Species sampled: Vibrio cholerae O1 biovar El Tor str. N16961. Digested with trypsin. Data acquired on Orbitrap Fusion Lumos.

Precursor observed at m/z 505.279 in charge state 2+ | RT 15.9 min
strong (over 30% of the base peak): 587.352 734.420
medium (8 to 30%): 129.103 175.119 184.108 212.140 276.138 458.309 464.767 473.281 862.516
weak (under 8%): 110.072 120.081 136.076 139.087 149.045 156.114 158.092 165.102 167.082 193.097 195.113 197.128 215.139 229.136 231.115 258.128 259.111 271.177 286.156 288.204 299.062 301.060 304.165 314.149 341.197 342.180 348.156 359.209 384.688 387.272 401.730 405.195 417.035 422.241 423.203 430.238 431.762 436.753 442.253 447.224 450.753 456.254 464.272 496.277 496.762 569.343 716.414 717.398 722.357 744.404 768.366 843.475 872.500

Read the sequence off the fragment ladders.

The neutral mass of the precursor (m/z 505.279, 2+) is 1008.543 Da.

Here is the y series, read from the C-terminus and starting from water plus a proton (19.018):
y1 175.119: +156.101 = R
y2 288.204: +113.085 = L/I
y3 387.272: +99.068 = V
y4 458.309: +71.037 = A
y5 587.352: +129.043 = E
y6 734.420: +147.068 = F
y7 862.516: +128.096 = K
Final y -> MH+: 147.03 = M(+15.99)

From a start of one proton (1.007), the b ions read from the N-terminal end:
b2 276.138: +275.131 = a gap that fits F + Q, or K + M(+15.99) (order open)
b3 423.203: +147.065 = F
b? 722.357: +299.154 = a gap that fits L/I + W (order open)
The last b ion falls 269.18 short of MH+ minus water, which corresponds to a gap that fits L/I + R (order open)

The sequence assigned to this spectrum is M[+15.9949]KFEAVLR, and its computed mass is 1008.543 Da. These steps cannot tell L from I.

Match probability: 0.99
Interpreted peaks: imm F 120.08, y1-NH3 158.09, y1 175.12, b2-CH4SO 212.14, b2-H2O 258.13, b2-NH3 259.11, y2-NH3 271.18, b2 276.14, y2 288.20, internal FEA 348.16, b3-CH4SO 359.21, y3 387.27, b3-H2O 405.20, b3 423.20, y7++ 431.76, internal FEAV 447.22, y4 458.31, p-CH4SO++ 473.28, p-H2O++ 496.28, p-NH3++ 496.76, y5-H2O 569.34, y5 587.35, y6-H2O 716.41, y6-NH3 717.40, b6 722.36, y6 734.42, y7 862.52